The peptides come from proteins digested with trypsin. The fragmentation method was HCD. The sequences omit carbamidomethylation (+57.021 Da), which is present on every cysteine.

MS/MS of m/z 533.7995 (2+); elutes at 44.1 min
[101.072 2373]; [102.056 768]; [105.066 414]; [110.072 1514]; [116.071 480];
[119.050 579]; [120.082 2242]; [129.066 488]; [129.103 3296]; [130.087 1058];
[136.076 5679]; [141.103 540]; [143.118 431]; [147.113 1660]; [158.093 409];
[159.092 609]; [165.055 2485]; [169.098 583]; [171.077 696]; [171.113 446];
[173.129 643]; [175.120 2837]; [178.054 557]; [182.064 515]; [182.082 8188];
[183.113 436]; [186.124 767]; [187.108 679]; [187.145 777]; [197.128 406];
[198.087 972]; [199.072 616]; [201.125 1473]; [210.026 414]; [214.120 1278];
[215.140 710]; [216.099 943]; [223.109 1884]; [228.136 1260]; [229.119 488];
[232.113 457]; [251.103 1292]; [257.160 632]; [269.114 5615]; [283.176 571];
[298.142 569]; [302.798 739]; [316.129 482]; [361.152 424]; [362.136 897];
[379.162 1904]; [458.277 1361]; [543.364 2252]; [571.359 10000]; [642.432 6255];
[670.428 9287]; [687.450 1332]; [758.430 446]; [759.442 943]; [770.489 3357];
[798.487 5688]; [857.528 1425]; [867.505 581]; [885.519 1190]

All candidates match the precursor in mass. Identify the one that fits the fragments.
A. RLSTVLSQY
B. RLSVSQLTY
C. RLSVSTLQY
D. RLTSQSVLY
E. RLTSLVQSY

Candidate E.

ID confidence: near certain, 99%
Annotation: b5+ 571.359, b6+ 670.428, y1+ 182.082, a6+ 642.432, b7+ 798.487, imm(Y) 136.076, y2+ 269.114, a7+ 770.489, imm(Q) 101.072, a5+ 543.364, y3-H2O+ 379.162, int(SL) 201.125, a8+ 857.528, b4+ 458.277, y2-H2O+ 251.103, int(VQ) 228.136, b8+ 885.519, int(QS-H2O) 198.087, int(QS) 216.099, int(LT-CO) 187.145, int(LT) 215.140, int(SL-CO) 173.129, b8-H2O+ 867.505, int(SL-H2O) 183.113, int(LT-H2O) 197.128